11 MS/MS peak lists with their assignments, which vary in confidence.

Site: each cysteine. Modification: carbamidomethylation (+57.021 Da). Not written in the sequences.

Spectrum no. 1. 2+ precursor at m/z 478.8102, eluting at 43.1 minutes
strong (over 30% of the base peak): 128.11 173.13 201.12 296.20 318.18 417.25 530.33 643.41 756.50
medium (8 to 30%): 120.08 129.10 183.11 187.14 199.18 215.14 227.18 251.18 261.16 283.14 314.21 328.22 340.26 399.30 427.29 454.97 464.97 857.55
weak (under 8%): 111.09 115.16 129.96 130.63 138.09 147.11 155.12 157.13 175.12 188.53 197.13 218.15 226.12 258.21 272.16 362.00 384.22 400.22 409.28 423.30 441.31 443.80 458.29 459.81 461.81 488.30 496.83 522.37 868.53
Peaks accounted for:
147.11  y1
261.16  y2
318.18  y3
417.25  y4
530.33  y5
643.41  y6
756.50  y7
857.55  y8
201.12  b2
314.21  b3
427.29  b4
129.10  y1-H2O
400.22  y4-NH3
183.11  b2-H2O
296.20  b3-H2O
409.28  b4-H2O
522.37  b5-H2O
173.13  a2
399.30  a4
187.14  internal TL-CO
197.13  internal TL-H2O
199.18  internal LI-CO
215.14  internal TL
227.18  internal LI
328.22  internal TLI
340.26  internal LIL
441.31  internal TLIL
Top candidate: VTLILVGNK (99%)

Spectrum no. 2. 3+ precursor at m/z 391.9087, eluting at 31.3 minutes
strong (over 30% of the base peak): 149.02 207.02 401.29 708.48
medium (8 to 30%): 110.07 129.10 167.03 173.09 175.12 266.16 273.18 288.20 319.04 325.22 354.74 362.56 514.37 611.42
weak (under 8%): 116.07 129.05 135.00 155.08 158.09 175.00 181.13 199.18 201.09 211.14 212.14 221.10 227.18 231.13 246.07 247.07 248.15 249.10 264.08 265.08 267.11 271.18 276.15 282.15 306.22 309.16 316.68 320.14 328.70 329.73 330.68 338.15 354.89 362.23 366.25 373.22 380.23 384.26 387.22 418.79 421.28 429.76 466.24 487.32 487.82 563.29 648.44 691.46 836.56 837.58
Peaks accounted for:
175.12  y1
288.20  y2
401.29  y3
514.37  y4
611.42  y5
306.22  y5²⁺
708.48  y6
354.74  y6²⁺
418.79  y7²⁺
487.32  y8²⁺
325.22  y8³⁺
201.09  b2
338.15  b3
466.24  b4
563.29  b5
282.15  b5²⁺
330.68  b6²⁺
387.22  b7²⁺
158.09  y1-NH3
271.18  y2-NH3
384.26  y3-NH3
320.14  b3-H2O
173.09  a2
199.18  internal LL-CO
211.14  internal PL
227.18  internal LL
249.10  internal EH-H2O
266.16  internal HK
267.11  internal EH
421.28  internal PPLL
110.07  imm(H)
487.82  y8²⁺ isotope
Top candidate: AEHKPPLLIR (99%)

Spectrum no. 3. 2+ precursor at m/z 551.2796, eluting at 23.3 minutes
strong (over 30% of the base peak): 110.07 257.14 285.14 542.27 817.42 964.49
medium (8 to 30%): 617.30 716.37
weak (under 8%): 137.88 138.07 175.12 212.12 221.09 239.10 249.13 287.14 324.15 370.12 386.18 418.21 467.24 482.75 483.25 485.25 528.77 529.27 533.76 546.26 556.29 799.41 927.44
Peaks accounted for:
175.12  y1
418.21  y3
546.26  y4
617.30  y5
716.37  y6
817.42  y7
964.49  y8
482.75  y8²⁺
285.14  b2
386.18  b3
485.25  b4
556.29  b5
927.44  b8
287.14  y2-NH3
799.41  y7-H2O
467.24  b4-H2O
257.14  a2
542.27  prec-H2O²⁺
249.13  internal FT
110.07  imm(H)
483.25  y8²⁺ isotope
Top candidate: HFTVAQNER (99%)

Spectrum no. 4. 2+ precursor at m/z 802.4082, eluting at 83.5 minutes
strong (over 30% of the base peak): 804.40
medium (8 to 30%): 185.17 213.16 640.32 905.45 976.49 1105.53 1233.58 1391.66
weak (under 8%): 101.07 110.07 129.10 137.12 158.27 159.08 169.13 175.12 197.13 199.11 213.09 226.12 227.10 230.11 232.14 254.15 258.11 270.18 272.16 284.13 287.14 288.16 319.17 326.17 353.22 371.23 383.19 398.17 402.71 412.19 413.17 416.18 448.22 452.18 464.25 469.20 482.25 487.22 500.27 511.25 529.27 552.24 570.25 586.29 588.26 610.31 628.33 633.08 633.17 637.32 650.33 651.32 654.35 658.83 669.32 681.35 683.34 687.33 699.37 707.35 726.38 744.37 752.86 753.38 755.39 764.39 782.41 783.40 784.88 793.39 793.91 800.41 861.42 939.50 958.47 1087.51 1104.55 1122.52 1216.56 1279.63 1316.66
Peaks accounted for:
175.12  y1
232.14  y2
319.17  y3
482.25  y4
650.33  y6
707.35  y7
804.40  y8
402.71  y8²⁺
905.45  y9
976.49  y10
1104.55  y11
1233.58  y12
1391.66  y14
752.86  y15²⁺
213.16  b2
270.18  b3
371.23  b4
500.27  b5
628.33  b6
699.37  b7
800.41  b8
958.47  y10-H2O
1087.51  y11-NH3
1216.56  y12-NH3
687.33  y14-H2O²⁺
744.37  y15-NH3²⁺
353.22  b4-H2O
610.31  b6-H2O
681.35  b7-H2O
782.41  b8-H2O
783.40  b8-NH3
185.17  a2
793.39  prec-H2O²⁺
793.91  prec-NH3²⁺
159.08  internal GT
199.11  internal TP
226.12  internal GPA
230.11  internal Q[Deamidated]Q-CO
254.15  internal IGT-H2O
258.11  internal Q[Deamidated]Q
272.16  internal IGT
416.18  internal GTQ[Deamidated]Q
101.07  imm(Q)
Top candidate: VIGTQ[Deamidated]QATPGPAYSGR (65%); or VIGTQQ[Deamidated]ATPGPAYSGR (35%)

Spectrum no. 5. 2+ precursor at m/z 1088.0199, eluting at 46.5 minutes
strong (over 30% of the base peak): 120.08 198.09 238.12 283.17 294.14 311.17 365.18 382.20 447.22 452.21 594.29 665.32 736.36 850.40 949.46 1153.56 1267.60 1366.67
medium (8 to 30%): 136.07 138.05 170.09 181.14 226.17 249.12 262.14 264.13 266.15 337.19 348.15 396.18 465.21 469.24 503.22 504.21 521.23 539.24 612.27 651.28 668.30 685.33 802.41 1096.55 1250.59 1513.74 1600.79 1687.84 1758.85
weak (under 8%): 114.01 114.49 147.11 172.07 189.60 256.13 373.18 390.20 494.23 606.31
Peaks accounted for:
147.11  y1
262.14  y2
390.20  y3
447.22  y4
594.29  y5
665.32  y6
736.36  y7
850.40  y8
949.46  y9
1096.55  y10
1153.56  y11
1267.60  y12
1366.67  y13
1513.74  y14
1600.79  y15
1687.84  y16
1758.85  y17
373.18  y3-NH3
1250.59  y12-NH3
172.07  internal NG
120.08  imm(F)
Top candidate: [Acetyl]-M[Oxidation]NLASSFVNGFVNAAFGQDK (90%)

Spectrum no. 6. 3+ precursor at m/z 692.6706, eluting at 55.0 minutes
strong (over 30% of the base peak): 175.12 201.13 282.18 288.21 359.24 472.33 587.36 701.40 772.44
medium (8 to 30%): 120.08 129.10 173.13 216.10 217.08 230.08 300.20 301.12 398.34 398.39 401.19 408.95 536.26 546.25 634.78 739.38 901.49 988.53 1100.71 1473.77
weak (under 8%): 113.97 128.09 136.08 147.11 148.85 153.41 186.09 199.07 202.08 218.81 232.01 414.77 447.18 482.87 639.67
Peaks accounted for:
175.12  y1
288.21  y2
359.24  y3
472.33  y4
587.36  y5
701.40  y6
772.44  y7
901.49  y8
988.53  y9
186.09  internal AN
199.07  internal SE-H2O
202.08  internal NS
217.08  internal SE
230.08  internal ND
301.12  internal AND
120.08  imm(F)
136.08  imm(Y)
Top candidate: CVFYFLNSGSEANDLALR (90%)

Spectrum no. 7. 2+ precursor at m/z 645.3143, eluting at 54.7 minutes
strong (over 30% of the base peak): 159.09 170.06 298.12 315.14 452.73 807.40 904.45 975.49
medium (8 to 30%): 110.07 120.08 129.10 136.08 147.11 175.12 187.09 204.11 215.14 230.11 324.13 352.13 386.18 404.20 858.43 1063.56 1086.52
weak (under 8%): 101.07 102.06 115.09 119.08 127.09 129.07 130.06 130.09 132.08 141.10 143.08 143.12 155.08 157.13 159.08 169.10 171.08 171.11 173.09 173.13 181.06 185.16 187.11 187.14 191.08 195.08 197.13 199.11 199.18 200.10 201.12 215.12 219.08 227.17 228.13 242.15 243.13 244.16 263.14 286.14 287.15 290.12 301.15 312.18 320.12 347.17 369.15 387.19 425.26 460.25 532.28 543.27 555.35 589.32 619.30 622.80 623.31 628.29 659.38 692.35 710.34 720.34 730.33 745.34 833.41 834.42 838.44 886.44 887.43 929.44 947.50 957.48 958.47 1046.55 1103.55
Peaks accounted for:
175.12  y1
347.17  y3
460.25  y4
710.34  y6
807.40  y7
404.20  y7²⁺
904.45  y8
452.73  y8²⁺
975.49  y9
1103.55  y10
315.14  b2
386.18  b3
886.44  y8-H2O
887.43  y8-NH3
957.48  y9-H2O
958.47  y9-NH3
1086.52  y10-NH3
543.27  y10-H2O²⁺
298.12  b2-NH3
369.15  b3-NH3
287.15  a2
141.10  internal AP-CO
143.12  internal LG-CO
169.10  internal AP
171.11  internal LG
200.10  internal QA
286.14  internal LGD
101.07  imm(Q)
136.08  imm(Y)
159.09  imm(W)
Top candidate: WQAPPSYLGDR (99%)

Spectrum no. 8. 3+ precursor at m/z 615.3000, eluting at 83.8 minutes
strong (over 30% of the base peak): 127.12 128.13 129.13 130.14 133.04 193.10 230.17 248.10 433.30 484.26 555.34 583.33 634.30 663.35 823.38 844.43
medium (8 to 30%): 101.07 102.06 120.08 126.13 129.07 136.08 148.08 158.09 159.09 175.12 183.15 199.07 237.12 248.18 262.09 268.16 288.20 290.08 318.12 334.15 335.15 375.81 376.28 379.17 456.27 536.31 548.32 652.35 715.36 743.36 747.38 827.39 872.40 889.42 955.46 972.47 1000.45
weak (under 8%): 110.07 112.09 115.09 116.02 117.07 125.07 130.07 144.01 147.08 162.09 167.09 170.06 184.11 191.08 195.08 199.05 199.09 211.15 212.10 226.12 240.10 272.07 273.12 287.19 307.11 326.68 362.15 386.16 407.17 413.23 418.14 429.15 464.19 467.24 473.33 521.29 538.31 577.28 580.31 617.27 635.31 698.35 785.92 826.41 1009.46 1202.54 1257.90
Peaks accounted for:
175.12  y1
335.15  y2
464.19  y3
577.28  y4
634.30  y5
747.38  y6
844.43  y7
972.47  y8
413.23  b5
484.26  b6
583.33  b7
743.36  b8
872.40  b9
1000.45  b10
158.09  y1-NH3
318.12  y2-NH3
617.27  y5-NH3
826.41  y7-H2O
955.46  y8-NH3
467.24  b6-NH3
456.27  a6
555.34  a7
715.36  a8
268.16  internal PLG
101.07  imm(Q)
102.06  imm(E)
112.09  imm(R-NH3)
133.04  imm(C(cam))
Top candidate: RAAGGAVCEQPLGLECR (99%)

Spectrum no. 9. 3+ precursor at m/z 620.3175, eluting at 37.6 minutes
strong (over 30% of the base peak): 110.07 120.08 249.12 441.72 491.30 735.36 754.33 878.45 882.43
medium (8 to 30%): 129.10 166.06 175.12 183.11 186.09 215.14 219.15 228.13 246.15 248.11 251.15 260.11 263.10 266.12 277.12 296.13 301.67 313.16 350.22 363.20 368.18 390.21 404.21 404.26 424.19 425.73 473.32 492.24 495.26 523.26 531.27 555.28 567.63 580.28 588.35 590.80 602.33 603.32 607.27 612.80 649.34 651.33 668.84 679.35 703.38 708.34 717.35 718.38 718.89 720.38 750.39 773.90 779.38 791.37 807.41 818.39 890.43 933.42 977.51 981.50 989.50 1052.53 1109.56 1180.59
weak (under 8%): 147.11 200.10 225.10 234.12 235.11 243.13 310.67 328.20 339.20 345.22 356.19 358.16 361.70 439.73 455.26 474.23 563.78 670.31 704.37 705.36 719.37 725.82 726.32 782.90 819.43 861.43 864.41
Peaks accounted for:
147.11  y1
404.26  y3
246.15  y4²⁺
310.67  y5²⁺
735.36  y6
368.18  y6²⁺
882.43  y7
441.72  y7²⁺
981.50  y8
1052.53  y9
1109.56  y10
555.28  y10²⁺
1180.59  y11
590.80  y11²⁺
668.84  y13²⁺
718.38  y14²⁺
567.63  y16³⁺
296.13  b3
424.19  b4
523.26  b5
580.28  b6
679.35  b7
750.39  b8
807.41  b9
404.21  b9²⁺
878.45  b10
439.73  b10²⁺
977.51  b11
129.10  y1-H2O
602.33  y5-H2O
301.67  y5-H2O²⁺
717.35  y6-H2O
864.41  y7-H2O
773.90  y15-NH3²⁺
861.43  b10-NH3
495.26  a5
200.10  internal AGA
225.10  internal SH
228.13  internal QV
235.11  internal FD-CO
263.10  internal FD
266.12  internal HQ
474.23  internal ESTR
110.07  imm(H)
120.08  imm(F)
Top candidate: ASHQVGVAGAVFDESTRK (99%)

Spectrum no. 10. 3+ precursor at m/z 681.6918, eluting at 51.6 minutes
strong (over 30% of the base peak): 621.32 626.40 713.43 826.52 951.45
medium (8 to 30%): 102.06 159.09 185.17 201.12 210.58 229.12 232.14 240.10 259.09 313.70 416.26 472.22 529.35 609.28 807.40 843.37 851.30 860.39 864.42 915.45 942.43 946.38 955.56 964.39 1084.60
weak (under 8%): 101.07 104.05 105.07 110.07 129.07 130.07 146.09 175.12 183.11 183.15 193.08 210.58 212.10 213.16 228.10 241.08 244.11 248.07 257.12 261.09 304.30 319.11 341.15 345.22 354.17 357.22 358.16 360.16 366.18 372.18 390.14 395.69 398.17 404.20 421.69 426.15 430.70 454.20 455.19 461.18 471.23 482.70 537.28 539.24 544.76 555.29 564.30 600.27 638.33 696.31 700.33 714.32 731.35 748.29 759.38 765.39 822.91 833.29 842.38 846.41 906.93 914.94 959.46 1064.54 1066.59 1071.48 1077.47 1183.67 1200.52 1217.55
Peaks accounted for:
175.12  y1
232.14  y2
345.22  y3
416.26  y4
529.35  y5
626.40  y6
313.70  y6²⁺
713.43  y7
357.22  y7²⁺
826.52  y8
955.56  y9
1084.60  y10
1183.67  y11
731.35  b6
366.18  b6²⁺
860.39  b7
430.70  b7²⁺
959.46  b8
544.76  b9²⁺
1217.55  b10
609.28  b10²⁺
1066.59  y10-H2O
714.32  b6-NH3
842.38  b7-H2O
843.37  b7-NH3
421.69  b7-H2O²⁺
942.43  b8-NH3
471.23  b8-H2O²⁺
1071.48  b9-NH3
1200.52  b10-NH3
600.27  b10-H2O²⁺
700.33  b12-H2O²⁺
183.11  internal LS-H2O
201.12  internal LS
229.12  internal EV
241.08  internal EE-H2O
259.09  internal EE
354.17  internal EEL-H2O
358.16  internal EVE
372.18  internal EEL
102.06  imm(E)
104.05  imm(M)
Top candidate: SPDRKM[Oxidation]EVEELSPLALGR (99%)

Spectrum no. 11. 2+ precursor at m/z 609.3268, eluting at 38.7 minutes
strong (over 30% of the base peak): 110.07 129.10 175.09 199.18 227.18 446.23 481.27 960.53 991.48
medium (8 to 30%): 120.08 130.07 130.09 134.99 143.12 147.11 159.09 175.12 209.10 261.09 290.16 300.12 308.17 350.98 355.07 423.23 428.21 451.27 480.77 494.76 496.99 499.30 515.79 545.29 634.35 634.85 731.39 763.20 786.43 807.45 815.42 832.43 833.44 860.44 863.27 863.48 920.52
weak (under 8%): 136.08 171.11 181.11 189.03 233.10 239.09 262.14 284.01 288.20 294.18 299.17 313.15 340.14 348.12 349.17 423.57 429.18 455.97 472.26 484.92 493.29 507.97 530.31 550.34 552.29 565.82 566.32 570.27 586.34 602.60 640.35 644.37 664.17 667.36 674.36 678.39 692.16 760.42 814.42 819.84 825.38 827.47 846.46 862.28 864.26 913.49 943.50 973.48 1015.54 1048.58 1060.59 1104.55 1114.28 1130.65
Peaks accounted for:
147.11  y1
262.14  y2
349.17  y3
446.23  y4
545.29  y5
644.37  y6
731.39  y7
860.44  y8
991.48  y9
1104.55  y10
227.18  b2
129.10  y1-H2O
130.09  y1-NH3
428.21  y4-H2O
973.48  y9-H2O
199.18  a2
300.12  internal PSD
348.12  internal MES
Top candidate: LIMESVVPSDK (99%)

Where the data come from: Sample source (organism): Homo sapiens. How were the ions fragmented? By HCD.